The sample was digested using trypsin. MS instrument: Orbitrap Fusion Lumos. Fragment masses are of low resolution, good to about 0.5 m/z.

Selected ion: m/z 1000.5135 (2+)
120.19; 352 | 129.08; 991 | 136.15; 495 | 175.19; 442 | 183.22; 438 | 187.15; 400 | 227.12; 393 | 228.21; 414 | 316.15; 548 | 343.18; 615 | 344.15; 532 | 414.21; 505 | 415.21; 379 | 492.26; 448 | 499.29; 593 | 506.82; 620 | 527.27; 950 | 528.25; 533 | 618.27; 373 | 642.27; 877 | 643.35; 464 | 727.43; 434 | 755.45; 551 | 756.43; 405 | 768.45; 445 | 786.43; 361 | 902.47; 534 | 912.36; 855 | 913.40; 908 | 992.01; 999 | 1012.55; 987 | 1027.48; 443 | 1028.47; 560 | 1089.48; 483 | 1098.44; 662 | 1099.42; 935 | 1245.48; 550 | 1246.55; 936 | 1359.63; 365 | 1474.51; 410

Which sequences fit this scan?
KVDAIDLFADGAYELFGR [0.99]

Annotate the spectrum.
175.19 (y1), 492.26 (y4), 912.36 (y8), 1027.48 (y9), 1098.44 (y10), 1245.48 (y11), 228.21 (b2), 343.18 (b3), 414.21 (b4), 527.27 (b5), 642.27 (b6), 755.45 (b7), 902.47 (b8), 913.40 (b17^2), 499.29 (a5), 727.43 (a7), 120.19 (imm F), 136.15 (imm Y), 643.35 (b6+i)

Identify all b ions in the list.
b2, b3, b4, b5, b6, b7, b8 and b17.

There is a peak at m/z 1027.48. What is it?
That's y9 at m/z 1027.48, in other words the last 9 residues (DGAYELFGR), charge 1+.

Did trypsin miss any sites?
Missed sites: 1, after K1.

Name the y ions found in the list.
y1, y4, y8, y9, y10 and y11.